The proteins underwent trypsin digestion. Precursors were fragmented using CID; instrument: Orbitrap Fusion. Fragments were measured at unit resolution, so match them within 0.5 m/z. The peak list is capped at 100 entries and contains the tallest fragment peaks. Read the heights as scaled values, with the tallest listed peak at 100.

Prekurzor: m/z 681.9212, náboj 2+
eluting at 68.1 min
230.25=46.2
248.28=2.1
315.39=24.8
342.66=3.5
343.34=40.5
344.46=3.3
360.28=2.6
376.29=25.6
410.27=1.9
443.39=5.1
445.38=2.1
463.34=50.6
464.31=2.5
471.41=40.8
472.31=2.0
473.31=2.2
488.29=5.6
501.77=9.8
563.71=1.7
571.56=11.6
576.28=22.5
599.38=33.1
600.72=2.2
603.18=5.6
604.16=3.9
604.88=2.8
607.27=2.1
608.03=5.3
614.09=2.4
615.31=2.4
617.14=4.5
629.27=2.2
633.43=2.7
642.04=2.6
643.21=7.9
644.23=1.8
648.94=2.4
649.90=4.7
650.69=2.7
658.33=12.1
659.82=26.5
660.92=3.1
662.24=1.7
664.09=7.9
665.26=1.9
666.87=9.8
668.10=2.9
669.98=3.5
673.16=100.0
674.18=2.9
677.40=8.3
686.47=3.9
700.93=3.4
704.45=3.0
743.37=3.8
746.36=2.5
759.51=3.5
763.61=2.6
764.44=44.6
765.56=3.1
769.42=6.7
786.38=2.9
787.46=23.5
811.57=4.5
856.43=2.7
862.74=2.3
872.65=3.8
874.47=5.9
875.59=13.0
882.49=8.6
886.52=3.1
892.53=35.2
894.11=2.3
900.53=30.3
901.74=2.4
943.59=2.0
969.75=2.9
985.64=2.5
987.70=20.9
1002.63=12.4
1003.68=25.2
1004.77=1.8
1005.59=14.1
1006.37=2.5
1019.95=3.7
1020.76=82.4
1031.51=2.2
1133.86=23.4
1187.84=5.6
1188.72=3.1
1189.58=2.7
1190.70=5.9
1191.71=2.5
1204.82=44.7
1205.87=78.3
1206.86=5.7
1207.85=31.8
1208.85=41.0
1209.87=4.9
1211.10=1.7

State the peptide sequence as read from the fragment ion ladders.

Charge 2+ and m/z 681.9212 put the neutral mass of the precursor at 1361.828 Da.

y series, read from the C-terminus, beginning at water plus a proton (19.018):
y1 376.29: +357.27 = K(+229.16)
y2 463.34: +87.05 = S
y3 576.28: +112.94 = L/I
y4 677.40: +101.12 = T
y5 764.44: +87.04 = S
y6 892.53: +128.09 = Q
y7 1020.76: +128.23 = Q
Mass difference, last y ion to MH+: 342.08 = L/I with the terminal +229.16

b ions: N-terminus first, starting mass one proton (1.007):
b1 343.34: +342.33 = L/I with the terminal +229.16
b2 471.41: +128.07 = Q
b3 599.38: +127.97 = Q
b4 686.47: +87.09 = S
b5 787.46: +100.99 = T
b6 900.53: +113.07 = L/I
b7 987.70: +87.17 = S
(MH+ - H2O) less the final b ion: 357.12 = K(+229.16)

The matching sequence is (tmt)-IQQSTLSK(tmt), which has a calculated mass of 1361.828 Da. The mass differences alone cannot distinguish L from I.

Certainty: 0.99
Peak labels: a1 = 315.39, b1 = 343.34, y1 = 376.29, a2 = 443.39, y2-H2O = 445.38, y2 = 463.34, y2 isotope = 464.31, b2 = 471.41, b2 isotope = 472.31, y7-H2O^2 = 501.77, y3 = 576.28, b3 = 599.38, a4 = 658.33, prec-H2O^2 = 673.16, y4 = 677.40, b4 = 686.47, a5 = 759.51, y5 = 764.44, y5 isotope = 765.56, b5-H2O = 769.42, b5 = 787.46, y6-H2O = 874.47, y6-NH3 = 875.59, b6-H2O = 882.49, y6 = 892.53, b6 = 900.53, b7 = 987.70, y7-H2O = 1002.63, y7 = 1020.76